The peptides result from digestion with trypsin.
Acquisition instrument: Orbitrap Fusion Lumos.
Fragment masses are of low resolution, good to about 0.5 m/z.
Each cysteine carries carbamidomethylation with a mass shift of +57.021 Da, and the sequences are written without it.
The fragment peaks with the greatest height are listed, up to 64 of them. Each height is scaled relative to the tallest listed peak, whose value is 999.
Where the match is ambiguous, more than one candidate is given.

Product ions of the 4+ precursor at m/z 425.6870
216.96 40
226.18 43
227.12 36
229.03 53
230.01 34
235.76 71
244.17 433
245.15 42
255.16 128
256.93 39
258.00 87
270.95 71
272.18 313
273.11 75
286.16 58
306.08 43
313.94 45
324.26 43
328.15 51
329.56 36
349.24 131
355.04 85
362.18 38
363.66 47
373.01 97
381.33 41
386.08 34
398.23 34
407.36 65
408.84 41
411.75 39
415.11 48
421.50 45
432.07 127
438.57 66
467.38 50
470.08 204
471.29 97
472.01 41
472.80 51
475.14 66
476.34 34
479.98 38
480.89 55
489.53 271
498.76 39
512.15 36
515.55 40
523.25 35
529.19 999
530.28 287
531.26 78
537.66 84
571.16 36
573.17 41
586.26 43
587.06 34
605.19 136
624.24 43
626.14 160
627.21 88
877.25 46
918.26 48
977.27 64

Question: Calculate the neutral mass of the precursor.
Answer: 1698.719 Da = 4 × (m/z − 1.00728).

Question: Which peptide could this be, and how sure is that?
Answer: DQEEIEDQSPPCPR
Conf.: almost certain, 99%
Next best: -

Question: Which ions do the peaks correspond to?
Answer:
529.19,y4
244.17,b2
272.18,y2
530.28,y4 13C
470.08,y8-NH3++ or y8-H2O++
626.14,y5
255.16,y2-NH3
432.07,y3
373.01,b3
355.04,b3-H2O
537.66,b9++